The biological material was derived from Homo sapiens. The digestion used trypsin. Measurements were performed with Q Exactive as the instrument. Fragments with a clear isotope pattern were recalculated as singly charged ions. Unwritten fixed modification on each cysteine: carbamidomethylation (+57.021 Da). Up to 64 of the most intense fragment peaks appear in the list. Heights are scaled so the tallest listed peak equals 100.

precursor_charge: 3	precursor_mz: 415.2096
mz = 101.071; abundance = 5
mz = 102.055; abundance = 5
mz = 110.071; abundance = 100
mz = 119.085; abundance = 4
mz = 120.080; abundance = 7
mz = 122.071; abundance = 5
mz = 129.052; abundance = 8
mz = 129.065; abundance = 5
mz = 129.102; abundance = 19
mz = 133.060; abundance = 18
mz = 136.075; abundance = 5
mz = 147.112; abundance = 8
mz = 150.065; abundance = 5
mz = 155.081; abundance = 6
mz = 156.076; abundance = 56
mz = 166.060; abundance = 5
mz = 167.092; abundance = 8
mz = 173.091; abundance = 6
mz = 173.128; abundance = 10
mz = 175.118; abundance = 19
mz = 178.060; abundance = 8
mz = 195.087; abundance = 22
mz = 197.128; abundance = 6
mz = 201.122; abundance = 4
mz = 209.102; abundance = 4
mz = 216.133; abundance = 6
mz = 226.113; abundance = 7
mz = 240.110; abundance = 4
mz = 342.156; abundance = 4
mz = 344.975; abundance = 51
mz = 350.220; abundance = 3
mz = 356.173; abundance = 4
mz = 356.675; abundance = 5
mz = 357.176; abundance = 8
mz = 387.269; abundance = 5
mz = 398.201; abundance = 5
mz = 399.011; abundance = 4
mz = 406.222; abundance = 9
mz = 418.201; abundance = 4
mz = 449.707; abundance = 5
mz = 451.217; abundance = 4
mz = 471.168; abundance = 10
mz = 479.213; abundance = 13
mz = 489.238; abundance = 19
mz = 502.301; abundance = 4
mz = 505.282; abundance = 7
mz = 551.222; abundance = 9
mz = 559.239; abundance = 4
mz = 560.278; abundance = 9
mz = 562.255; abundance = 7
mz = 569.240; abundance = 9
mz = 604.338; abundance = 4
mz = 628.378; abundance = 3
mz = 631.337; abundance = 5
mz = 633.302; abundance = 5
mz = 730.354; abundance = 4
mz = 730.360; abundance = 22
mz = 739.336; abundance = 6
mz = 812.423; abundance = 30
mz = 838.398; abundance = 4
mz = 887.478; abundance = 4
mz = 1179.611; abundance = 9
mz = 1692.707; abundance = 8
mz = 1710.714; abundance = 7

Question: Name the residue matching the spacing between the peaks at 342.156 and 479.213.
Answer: That is a gap of 137.057, so it matches histidine (H) (residue mass 137.059).

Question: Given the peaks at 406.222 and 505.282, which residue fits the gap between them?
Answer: A difference of 99.060 is observed; it matches valine (V), residue mass 99.068.

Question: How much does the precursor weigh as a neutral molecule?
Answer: 1242.607 Da, calculated as (m/z − 1.00728) × 3.

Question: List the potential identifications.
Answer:
  GHFHM[Oxidation]IVIHH: near certain

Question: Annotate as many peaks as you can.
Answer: immonium H at 110.071 | immonium F at 120.080 | y(1) at 156.076 | a(2) at 167.092 | b(2) at 195.087 | b(4)^2 at 240.110 | b(3) at 342.156 | y(3) at 406.222 | a(4) at 451.217 | b(4) at 479.213 | y(4) at 505.282 | b(6) at 739.336 | b(7) at 838.398 | b(8)-64 at 887.478